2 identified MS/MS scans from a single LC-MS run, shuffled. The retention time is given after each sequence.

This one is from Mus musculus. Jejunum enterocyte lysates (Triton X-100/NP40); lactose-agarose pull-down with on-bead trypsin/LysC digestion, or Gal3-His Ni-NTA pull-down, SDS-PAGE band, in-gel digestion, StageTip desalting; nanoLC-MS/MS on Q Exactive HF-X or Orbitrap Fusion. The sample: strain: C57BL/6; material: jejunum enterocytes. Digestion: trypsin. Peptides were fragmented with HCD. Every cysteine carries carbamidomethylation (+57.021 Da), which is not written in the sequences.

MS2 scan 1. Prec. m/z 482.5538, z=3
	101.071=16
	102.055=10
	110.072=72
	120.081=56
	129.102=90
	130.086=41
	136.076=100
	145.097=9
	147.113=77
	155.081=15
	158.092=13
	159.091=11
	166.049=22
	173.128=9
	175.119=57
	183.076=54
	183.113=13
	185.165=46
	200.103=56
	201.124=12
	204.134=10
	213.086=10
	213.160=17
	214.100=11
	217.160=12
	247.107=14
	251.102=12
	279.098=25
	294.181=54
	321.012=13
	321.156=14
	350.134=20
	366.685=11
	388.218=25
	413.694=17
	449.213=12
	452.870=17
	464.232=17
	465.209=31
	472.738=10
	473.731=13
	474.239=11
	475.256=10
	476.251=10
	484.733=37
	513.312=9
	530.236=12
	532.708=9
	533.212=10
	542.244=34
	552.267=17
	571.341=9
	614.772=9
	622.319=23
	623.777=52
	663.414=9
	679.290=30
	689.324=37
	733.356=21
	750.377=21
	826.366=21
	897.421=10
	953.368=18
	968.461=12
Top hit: AQYDAAHHEEFK
Certainty: firm, 99%
Labelled peaks: 147.113 -> y1 +K, 294.181 -> y2 +F, 552.267 -> y4 +EE, 689.324 -> y5 +H, 413.694 -> y6++ +H, 897.421 -> y7 +A, 449.213 -> y7++, 968.461 -> y8 +A, 484.733 -> y8++, 542.244 -> y9++ +D, 623.777 -> y10++ +Y, 200.103 -> b2 +AQ, 129.102 -> y1-H2O, 130.086 -> y1-NH3, 614.772 -> y10-H2O++, 679.290 -> y11-NH3++, 183.076 -> b2-NH3, 251.102 -> int YD-CO, 279.098 -> int YD, 350.134 -> int YDA, 533.212 -> int HHEE, 101.071 -> immonium Q, 102.055 -> immonium E, 110.072 -> immonium H, 120.081 -> immonium F, 136.076 -> immonium Y
RT: 40.3 min

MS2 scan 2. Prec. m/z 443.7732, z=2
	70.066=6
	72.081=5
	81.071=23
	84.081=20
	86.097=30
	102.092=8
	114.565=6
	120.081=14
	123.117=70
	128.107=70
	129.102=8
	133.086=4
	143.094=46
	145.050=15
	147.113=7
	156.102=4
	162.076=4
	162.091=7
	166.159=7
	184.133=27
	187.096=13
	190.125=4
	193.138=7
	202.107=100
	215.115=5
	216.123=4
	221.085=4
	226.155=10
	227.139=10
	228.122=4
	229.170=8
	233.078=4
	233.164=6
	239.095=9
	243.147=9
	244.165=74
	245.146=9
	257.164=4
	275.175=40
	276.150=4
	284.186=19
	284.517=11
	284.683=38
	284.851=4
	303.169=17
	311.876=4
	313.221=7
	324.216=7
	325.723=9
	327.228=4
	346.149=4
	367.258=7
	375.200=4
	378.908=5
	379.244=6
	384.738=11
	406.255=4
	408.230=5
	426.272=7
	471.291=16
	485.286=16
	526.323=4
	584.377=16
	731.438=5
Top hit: [Acetyl]-LFIGGIPK
Certainty: good, 90%
Labelled peaks: 147.113 -> y1 +K, 244.165 -> y2 +P, 471.291 -> y5 +GGI, 584.377 -> y6 +I, 731.438 -> y7 +F, 156.102 -> b1 +[Acetyl]-L, 303.169 -> b2 +F, 129.102 -> y1-H2O, 226.155 -> y2-H2O, 227.139 -> y2-NH3, 128.107 -> a1, 275.175 -> a2, 375.200 -> int FIGG, 70.066 -> immonium P, 84.081 -> immonium K-NH3, 86.097 -> immonium L/I, 120.081 -> immonium F
RT: 102.6 min